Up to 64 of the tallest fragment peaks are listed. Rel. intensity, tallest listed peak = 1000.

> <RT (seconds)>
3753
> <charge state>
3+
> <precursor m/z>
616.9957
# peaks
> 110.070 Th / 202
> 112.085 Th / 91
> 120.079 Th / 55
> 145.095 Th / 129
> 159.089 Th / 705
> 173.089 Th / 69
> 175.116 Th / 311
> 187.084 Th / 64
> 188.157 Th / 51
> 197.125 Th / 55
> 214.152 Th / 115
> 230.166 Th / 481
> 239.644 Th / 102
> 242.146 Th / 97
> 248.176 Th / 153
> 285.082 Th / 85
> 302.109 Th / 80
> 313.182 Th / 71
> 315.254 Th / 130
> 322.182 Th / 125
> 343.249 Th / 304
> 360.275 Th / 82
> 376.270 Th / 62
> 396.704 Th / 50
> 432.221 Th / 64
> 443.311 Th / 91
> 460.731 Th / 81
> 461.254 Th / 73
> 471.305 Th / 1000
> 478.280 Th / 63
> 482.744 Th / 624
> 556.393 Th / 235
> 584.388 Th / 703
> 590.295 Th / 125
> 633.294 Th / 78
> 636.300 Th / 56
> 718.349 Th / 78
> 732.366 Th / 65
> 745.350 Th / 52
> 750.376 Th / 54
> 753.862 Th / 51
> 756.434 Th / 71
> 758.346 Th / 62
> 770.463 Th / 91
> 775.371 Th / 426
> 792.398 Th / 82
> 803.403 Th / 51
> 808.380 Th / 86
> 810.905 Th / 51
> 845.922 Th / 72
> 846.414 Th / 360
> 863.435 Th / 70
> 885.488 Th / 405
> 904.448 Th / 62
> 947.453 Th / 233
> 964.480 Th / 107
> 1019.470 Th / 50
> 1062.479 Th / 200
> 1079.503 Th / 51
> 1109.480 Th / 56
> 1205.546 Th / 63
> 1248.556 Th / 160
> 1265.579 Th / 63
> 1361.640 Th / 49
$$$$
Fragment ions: y1 +R = 175.116, y2 +F = 322.182, y3 +R = 478.280, y3++ = 239.644, y6 +GQE = 792.398, y6++ = 396.704, y7 +A = 863.435, y7++ = 432.221, y8 +T = 964.480, y8++ = 482.744, y9 +D = 1079.503, y10 +W = 1265.579, y10++ = 633.294, y12++ +QI = 753.862, b1 +[TMT6plex]-L = 343.249, b2 +Q = 471.305, b3 +I = 584.388, b4 +W = 770.463, b5 +D = 885.488, y3-NH3 = 461.254, y4-NH3 = 590.295, y5-NH3 = 718.349, y6-NH3 = 775.371, y7-NH3 = 846.414, y8-NH3 = 947.453, y9-NH3 = 1062.479, y10-NH3 = 1248.556, y11-NH3 = 1361.640, y12-NH3++ = 745.350, a1 = 315.254, a2 = 443.311, a3 = 556.393, internal-TA-CO = 145.095, internal-TA = 173.089, internal-QI-CO = 214.152, internal-QI = 242.146, internal-WD = 302.109, imm R-NH3 = 112.085, imm F = 120.079, imm W = 159.089, tag ion = 230.166
Putative peptide: [TMT6plex]-LQIWDTAGQERFR
ID confidence: 45%
Not ruled out: [TMT6plex]-LQLWDTAGQERFR, probability 45%; [TMT6plex]-IQLWDTAGQERFR, probability 5%
Leucine and isoleucine cannot be told apart here.

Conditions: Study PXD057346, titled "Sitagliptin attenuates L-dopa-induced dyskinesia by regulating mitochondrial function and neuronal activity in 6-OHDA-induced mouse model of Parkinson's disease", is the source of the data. The sample is from Mus musculus. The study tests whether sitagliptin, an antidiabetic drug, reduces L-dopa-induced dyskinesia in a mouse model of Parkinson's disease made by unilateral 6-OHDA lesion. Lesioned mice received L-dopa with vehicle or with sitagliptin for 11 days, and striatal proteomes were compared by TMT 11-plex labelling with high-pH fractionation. The digest was prepared with trypsin. Instrument = Orbitrap Exploris 240; fragmentation = HCD.